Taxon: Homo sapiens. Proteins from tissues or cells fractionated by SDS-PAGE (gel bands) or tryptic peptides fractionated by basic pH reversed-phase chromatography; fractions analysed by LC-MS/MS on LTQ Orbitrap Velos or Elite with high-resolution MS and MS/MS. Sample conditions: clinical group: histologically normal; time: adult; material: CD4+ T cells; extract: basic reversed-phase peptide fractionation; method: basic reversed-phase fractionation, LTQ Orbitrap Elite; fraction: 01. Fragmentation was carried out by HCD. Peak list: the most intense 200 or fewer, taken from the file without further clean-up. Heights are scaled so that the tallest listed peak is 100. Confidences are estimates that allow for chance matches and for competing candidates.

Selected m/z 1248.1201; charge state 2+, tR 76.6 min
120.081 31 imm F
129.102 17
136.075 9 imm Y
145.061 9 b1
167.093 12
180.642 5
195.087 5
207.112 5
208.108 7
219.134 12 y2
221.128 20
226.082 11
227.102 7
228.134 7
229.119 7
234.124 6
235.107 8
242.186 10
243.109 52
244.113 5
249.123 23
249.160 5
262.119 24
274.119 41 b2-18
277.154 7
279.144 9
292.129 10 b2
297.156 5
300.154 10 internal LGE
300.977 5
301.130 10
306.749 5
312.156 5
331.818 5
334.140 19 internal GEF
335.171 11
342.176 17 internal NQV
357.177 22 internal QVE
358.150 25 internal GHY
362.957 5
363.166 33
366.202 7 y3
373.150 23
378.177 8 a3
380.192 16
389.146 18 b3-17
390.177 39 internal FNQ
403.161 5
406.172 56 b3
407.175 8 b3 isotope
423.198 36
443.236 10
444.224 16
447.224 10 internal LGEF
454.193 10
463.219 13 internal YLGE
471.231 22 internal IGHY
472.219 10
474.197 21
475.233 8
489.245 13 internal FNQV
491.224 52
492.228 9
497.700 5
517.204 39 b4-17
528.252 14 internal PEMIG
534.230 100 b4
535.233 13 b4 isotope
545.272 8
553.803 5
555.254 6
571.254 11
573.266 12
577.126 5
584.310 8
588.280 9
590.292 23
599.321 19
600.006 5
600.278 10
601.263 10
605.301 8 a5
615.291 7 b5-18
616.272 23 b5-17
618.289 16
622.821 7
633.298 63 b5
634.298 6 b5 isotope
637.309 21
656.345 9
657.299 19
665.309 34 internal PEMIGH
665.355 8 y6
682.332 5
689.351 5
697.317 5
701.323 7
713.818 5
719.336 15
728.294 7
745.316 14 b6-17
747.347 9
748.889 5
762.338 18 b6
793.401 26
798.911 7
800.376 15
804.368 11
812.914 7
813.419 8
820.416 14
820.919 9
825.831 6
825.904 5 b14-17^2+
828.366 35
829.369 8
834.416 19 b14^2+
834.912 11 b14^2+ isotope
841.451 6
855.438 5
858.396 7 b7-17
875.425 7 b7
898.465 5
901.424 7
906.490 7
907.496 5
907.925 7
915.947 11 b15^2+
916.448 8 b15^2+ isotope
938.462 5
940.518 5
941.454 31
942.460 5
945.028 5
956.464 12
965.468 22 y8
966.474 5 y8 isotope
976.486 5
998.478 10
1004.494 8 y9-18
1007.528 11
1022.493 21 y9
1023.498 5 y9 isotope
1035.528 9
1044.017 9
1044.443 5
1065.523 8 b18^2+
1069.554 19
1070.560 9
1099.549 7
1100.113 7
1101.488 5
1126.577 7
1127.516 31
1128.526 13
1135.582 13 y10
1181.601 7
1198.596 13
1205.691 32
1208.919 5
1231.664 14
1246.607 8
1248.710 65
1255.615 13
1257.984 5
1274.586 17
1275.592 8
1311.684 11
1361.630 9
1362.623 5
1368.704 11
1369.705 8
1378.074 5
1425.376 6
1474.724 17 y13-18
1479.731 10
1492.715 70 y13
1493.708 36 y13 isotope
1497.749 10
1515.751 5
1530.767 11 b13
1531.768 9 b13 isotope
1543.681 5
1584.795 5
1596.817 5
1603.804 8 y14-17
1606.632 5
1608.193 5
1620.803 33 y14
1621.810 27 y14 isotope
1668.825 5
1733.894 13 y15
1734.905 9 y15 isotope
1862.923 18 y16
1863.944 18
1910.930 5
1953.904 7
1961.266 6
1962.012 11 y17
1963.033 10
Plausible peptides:
  (+43.01)-TFNQVEIKPEMIGHYLGEFSI	99%
Precursor error: +2.2 ppm; Share of listed intensity explained: 43%; Bond coverage: 15 of 20; Protein's organism: Homo sapiens